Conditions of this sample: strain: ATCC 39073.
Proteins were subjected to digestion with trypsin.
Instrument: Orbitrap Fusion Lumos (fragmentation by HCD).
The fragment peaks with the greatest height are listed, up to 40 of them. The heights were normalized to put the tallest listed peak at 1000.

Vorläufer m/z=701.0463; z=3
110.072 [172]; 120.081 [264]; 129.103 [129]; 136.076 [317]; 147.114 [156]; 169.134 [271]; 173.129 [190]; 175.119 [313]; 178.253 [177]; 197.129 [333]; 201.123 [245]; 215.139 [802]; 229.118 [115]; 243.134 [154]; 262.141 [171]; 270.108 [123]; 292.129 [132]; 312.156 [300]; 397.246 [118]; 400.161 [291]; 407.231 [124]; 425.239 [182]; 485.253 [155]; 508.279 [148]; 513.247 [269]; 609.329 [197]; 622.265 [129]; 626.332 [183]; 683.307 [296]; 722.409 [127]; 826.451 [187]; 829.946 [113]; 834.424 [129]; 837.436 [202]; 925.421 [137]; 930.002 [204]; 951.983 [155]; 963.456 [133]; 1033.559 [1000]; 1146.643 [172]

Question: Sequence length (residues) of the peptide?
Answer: It contains 18 residues.

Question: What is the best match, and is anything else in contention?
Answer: EISLIFDHLPVDITFVDK
Match confidence: 99%
Alternative assignments: none

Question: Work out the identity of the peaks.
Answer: immonium H (110.072), immonium F (120.081), y1-H2O (129.103), y1 (147.114), int(PV-CO) (169.134), int(IS-CO) (173.129), int(PV) (197.129), int(IS) (201.123), a2 (215.139), int(DI) (229.118), b2 (243.134), y2 (262.141), b3-H2O (312.156), int(FDH) (400.161), b4-H2O (425.239), y4 (508.279), int(IFDH) (513.247), y5 (609.329), y6 (722.409), y14 2+ (829.946), y7 (837.436), y16 2+ (930.002), y9 (1033.559), y10 (1146.643)

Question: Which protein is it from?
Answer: Hemerythrin HHE cation binding domain protein (Moth_1931, Q2RH59), residues 288 to 305 (shared; other genes: 3).

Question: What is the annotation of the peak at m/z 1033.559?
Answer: The ion y9 gives the peak at m/z 1033.559; it corresponds to the last 9 residues (PVDITFVDK), charge 1+.

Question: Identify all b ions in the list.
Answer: b2.